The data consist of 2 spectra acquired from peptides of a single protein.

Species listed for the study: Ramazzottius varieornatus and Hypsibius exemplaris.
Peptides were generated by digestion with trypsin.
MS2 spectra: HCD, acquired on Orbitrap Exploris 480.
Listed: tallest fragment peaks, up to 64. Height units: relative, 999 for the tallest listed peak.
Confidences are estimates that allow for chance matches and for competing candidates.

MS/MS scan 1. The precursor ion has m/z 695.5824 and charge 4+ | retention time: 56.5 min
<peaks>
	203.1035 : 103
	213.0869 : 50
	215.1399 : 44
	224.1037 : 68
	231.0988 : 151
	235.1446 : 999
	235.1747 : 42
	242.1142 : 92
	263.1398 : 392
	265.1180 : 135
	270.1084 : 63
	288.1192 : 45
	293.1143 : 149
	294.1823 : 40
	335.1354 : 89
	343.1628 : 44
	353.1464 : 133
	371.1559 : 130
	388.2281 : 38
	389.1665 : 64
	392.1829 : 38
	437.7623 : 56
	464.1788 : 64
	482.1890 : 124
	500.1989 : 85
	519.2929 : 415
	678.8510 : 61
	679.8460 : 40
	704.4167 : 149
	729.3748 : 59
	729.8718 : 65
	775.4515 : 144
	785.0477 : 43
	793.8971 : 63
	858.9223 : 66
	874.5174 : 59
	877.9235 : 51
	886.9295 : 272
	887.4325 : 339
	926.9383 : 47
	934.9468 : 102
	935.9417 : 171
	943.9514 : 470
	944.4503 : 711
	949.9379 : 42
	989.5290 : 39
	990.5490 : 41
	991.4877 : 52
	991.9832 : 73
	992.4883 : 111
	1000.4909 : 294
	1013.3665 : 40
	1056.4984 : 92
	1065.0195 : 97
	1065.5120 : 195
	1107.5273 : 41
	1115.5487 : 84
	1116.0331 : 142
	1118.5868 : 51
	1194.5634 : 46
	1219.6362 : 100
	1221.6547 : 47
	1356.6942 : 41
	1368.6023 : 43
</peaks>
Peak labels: 294.1823 y2 +FK | 519.2929 y5 +PGA | 704.4167 y7 +GK | 775.4515 y8 +A | 388.2281 y8^2+ | 874.5174 y9 +V | 437.7623 y9^2+ | 1118.5868 y11 +ED | 1219.6362 y12 +T | 1356.6942 y13 +H | 678.8510 y13^2+ | 729.3748 y14^2+ +T | 793.8971 y15^2+ +E | 886.9295 y17^2+ +GE | 943.9514 y18^2+ +N | 1000.4909 y19^2+ +I | 1065.0195 y20^2+ +E | 1115.5487 y21^2+ +T | 1194.5634 y23^2+ +GT | 263.1398 b2 +VY | 392.1829 b3 +E | 877.9235 y17-H2O^2+ | 934.9468 y18-H2O^2+ | 991.4877 y19-H2O^2+ | 991.9832 y19-NH3^2+ | 1056.4984 y20-NH3^2+ | 235.1446 a2 | 203.1035 TT internal | 213.0869 TE-H2O internal | 231.0988 TE internal | 265.1180 YE-CO internal | 270.1084 EGT-H2O internal | 288.1192 EGT internal | 293.1143 YE internal | 343.1628 DVAG internal | 389.1665 EGTT internal | 729.8718 y14^2+ 13C | 887.4325 y17^2+ 13C | 944.4503 y18^2+ 13C | 992.4883 y19-NH3^2+ 13C | 1065.5120 y20^2+ 13C
Best match: VYEGTTEINGEETHTEDVAGKPGAFK
Probability correct: 0.99
Alternative assignments: none in contention

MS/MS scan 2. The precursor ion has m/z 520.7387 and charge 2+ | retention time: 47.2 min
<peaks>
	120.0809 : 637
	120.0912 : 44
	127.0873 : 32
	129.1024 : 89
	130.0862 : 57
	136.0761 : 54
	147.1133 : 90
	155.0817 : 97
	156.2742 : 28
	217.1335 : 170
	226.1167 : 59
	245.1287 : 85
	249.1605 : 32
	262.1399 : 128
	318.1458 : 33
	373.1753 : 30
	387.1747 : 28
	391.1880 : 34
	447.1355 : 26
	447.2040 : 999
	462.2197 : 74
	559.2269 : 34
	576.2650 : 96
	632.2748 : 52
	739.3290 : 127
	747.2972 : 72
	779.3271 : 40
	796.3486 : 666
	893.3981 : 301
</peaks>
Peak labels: 147.1133 y1 +K | 262.1399 y2 +D | 391.1880 y3 +E | 462.2197 y4 +A | 576.2650 y5 +N | 739.3290 y6 +Y | 796.3486 y7 +G | 893.3981 y8 +P | 447.2040 y8^2+ | 245.1287 b2 +FP | 779.3271 b7 | 129.1024 y1-H2O | 130.0862 y1-NH3 | 373.1753 y3-H2O | 632.2748 b6-H2O | 217.1335 a2 | 127.0873 PG-CO internal | 155.0817 PG internal | 318.1458 PGY internal | 120.0809 immonium F | 136.0761 immonium Y
Best match: FPGYNAEDK
Probability correct: 0.99
Alternative assignments: none in contention

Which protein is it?
Large ribosomal subunit protein uL18 (BV898_04010, A0A1W0X4B5, Hypsibius exemplaris).

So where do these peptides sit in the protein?
VYEGTTEINGEETHTEDVAGKPGAFK (118-143), FPGYNAEDK (180-188).

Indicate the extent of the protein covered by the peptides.
12% coverage, from 35 of 297 residues.